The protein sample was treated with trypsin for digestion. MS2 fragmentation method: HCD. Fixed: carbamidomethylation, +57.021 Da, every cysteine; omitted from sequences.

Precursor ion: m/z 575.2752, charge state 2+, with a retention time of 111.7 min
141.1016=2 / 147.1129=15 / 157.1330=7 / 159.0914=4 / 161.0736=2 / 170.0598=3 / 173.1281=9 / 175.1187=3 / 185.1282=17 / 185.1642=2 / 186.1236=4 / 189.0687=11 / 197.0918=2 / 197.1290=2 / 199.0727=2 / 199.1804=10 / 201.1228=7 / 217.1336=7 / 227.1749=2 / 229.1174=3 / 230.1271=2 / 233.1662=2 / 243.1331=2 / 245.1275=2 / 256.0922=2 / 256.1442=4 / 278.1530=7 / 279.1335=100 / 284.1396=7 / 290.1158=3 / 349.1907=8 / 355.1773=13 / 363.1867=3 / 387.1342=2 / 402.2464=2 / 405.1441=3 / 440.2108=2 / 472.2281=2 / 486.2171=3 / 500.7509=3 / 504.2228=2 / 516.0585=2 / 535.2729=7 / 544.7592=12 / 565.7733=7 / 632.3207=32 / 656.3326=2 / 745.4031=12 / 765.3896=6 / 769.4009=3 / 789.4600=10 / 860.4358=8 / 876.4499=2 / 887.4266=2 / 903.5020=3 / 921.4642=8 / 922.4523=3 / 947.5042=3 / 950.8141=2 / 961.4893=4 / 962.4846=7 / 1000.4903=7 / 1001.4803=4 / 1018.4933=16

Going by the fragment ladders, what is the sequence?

Precursor at m/z 575.2752 and 2+, hence neutral mass 1148.536 Da.

y series | from C-terminus | start H2O + H+ (19.018):
y1 147.1129: +128.0951 = K
y2 278.1530: +131.0401 = M
y3 349.1907: +71.0377 = A
y4 535.2729: +186.0822 = W
y5 632.3207: +97.0478 = P
y6 745.4031: +113.0824 = L/I
y7 860.4358: +115.0327 = D
y8 961.4893: +101.0535 = T
y9 1018.4933: +57.0040 = G
Spacing between the final y ion and MH+: 131.05 = M

Series: b; read from: N-terminus; start: a proton (1.007):
b2 189.0687: +188.0614 = a gap (could be G + M, or S + T, in either order)
b3 290.1158: +101.0471 = T
b4 405.1441: +115.0283 = D

Answer: the peptide is MGTDLPWAMK, with calculated mass 1148.536 Da. The ladders do not distinguish L from I.

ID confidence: 99%
Peak labels:
632.3207 → y(5)
1018.4933 → y(9)
147.1129 → y(1)
355.1773 → internal PWA
745.4031 → y(6)
189.0687 → b(2)
860.4358 → y(7)
349.1907 → y(3)
1000.4903 → y(9)-H2O
278.1530 → y(2)
535.2729 → y(4)
159.0914 → imm. W
961.4893 → y(8)
1001.4803 → y(9)-NH3
500.7509 → y(9)-H2O^2
290.1158 → b(3)
405.1441 → b(4)
486.2171 → internal PWAM
387.1342 → b(4)-H2O
161.0736 → a(2)